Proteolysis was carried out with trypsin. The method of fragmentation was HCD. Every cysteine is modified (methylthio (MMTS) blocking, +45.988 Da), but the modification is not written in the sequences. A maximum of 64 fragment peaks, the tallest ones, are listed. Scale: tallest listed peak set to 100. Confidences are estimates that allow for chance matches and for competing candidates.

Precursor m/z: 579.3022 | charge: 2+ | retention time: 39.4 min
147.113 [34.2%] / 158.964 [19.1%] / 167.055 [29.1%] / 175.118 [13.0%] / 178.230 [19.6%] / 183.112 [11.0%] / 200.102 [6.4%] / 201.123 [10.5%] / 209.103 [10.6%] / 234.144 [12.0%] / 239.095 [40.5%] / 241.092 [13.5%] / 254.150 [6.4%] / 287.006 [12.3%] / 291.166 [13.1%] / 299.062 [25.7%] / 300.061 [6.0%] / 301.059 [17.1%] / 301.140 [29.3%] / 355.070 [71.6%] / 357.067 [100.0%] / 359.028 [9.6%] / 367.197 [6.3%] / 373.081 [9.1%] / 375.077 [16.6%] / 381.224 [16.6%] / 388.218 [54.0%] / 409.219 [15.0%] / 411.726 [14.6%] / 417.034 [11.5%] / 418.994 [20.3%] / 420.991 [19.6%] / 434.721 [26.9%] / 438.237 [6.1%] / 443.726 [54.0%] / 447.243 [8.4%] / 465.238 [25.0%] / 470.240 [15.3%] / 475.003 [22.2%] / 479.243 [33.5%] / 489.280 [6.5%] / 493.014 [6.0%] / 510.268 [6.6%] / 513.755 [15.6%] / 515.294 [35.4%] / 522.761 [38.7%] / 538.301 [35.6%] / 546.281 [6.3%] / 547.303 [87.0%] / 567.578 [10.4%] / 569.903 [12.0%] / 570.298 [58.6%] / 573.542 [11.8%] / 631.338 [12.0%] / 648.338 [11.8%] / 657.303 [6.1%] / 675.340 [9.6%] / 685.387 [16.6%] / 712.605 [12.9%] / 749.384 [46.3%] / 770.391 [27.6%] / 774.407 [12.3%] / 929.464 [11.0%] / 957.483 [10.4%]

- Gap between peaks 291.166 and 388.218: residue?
  The interval measures 97.052 and matches proline (P), residue mass 97.053.

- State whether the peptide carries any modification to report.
  Yes. Reportable: oxidation on M6.

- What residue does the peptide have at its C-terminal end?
  K, that is, lysine.

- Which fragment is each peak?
  y(1) +K = 147.11, y(2) +S = 234.14, y(3) +G = 291.17, y(4) +P = 388.22, y(6) +M[Oxidation]L = 648.34, y(7) +T = 749.38, y(8)^2+ +H = 443.73, y(9) +A = 957.48, y(9)^2+ = 479.24, y(10)^2+ +S = 522.76, b(2) +LS = 201.12, b(4) +AH = 409.22, b(5) +T = 510.27, b(6) +M[Oxidation] = 657.30, b(7) +L = 770.39, y(7)-64 = 685.39, y(8)-64^2+ = 411.73, y(8)-18^2+ = 434.72, y(9)-64^2+ = 447.24, y(9)-18^2+ = 470.24, y(10)-18^2+ = 513.76, b(2)-18 = 183.11, b(3)-18 = 254.15, a(4) = 381.22, precursor-64^2+ = 547.30, precursor-18^2+ = 570.30

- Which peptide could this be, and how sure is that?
  LSAHTM[Oxidation]LPGSK 99%